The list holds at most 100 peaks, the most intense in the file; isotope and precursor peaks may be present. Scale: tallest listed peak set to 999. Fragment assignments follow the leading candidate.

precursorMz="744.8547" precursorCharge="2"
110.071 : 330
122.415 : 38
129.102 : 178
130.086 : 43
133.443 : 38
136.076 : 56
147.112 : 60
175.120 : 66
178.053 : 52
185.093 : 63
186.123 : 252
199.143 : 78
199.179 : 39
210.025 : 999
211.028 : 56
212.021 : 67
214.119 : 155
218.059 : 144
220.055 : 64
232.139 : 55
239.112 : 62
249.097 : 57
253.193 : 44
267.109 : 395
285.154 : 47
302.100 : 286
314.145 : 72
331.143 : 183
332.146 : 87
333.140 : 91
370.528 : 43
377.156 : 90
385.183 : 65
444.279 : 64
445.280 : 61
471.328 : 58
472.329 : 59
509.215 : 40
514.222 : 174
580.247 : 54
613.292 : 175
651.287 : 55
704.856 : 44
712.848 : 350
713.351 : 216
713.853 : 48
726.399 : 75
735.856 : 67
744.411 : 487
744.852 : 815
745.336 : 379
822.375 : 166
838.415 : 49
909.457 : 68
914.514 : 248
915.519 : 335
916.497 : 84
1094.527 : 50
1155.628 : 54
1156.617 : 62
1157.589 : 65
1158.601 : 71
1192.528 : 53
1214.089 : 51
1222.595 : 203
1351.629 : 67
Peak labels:
| m/z | ion |
|---|---|
| 175.120 | y1 |
| 232.139 | y2 |
| 838.415 | y8 |
| 909.457 | y9 |
| 1094.527 | y11 |
| 1222.595 | y12 |
| 1351.629 | y13 |
| 267.109 | b2 |
| 509.215 | b4 |
| 580.247 | b5 |
| 651.287 | b6 |
| 916.497 | y10-CH4SO |
| 1158.601 | y12-CH4SO |
| 249.097 | b2-H2O |
| 377.156 | b3-H2O |
| 239.112 | a2 |
| 712.848 | prec-CH4SO^2 |
| 735.856 | prec-H2O^2 |
| 744.852 | prec^2 |
| 314.145 | internal QNA |
| 385.183 | internal QNAA |
| 110.071 | immonium H |
| 713.351 | prec-CH4SO^2 M+1 |
| 713.853 | prec-CH4SO^2 M+2 |
Top candidate: HEQNAAFM(+15.99)AAGIGR (confidence 99%)
Mods: oxidation on M8 | Elemental formula: C62H97N21O20S | Error: +0.6 ppm | Intensity explained: 37% | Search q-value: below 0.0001

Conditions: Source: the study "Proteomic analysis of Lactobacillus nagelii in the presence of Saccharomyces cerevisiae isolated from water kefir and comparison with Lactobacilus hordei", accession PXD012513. Sample details: organism: Liquorilactobacillus hordei; strain: TMW 1.1822; material: whole culture cells; treatment: none (single culture); time: 10 hour; medium: water kefir medium. Digested with trypsin. Fragment spectra were generated by HCD and measured on Q Exactive HF.